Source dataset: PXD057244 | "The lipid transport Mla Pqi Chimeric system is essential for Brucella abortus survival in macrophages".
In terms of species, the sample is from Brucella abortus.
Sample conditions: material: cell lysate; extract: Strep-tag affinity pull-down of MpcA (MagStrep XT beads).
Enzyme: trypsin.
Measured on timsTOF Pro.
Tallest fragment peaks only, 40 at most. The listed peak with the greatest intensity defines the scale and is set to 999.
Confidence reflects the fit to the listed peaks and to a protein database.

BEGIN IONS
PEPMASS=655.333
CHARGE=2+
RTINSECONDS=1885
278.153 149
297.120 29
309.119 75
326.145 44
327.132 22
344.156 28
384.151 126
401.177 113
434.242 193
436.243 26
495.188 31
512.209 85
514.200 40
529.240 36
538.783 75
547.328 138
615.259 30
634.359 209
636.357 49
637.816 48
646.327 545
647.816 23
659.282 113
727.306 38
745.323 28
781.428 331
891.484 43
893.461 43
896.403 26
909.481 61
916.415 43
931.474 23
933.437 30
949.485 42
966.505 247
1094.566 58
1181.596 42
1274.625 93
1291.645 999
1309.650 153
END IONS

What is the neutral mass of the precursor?
Computed: 1308.651 Da. Method: (m/z − 1.00728) × 2.

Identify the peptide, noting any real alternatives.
{"QSQGQFSIGVMK": "confident, 99%"}

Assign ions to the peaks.
y2+ at 278.15, y4+ at 434.24, y5+ at 547.33, y6+ at 634.36, y7+ at 781.43, y8+ at 909.48, y9+ at 966.51, y10+ at 1094.57, y11+ at 1181.60, b3+ at 344.16, b4+ at 401.18, b5+ at 529.24, b9+ at 933.44, y8-H2O+ at 891.48, y9-NH3+ at 949.49, y10-H2O++ at 538.78, b3-H2O+ at 326.15, b3-NH3+ at 327.13, b4-NH3+ at 384.15, b5-NH3+ at 512.21, b6-NH3+ at 659.28, b7-H2O+ at 745.32, b9-NH3+ at 916.42, precursor-H2O++ at 646.33, precursor+ at 1309.65

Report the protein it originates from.
Tol-Pal system protein TolB (tolB, Q57BI3), residues 362 to 373.

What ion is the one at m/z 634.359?
The peak at m/z 634.359 comes from y6+, that is, the last 6 residues (SIGVMK), charge 1+.

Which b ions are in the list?
b3, b4, b5 and b9.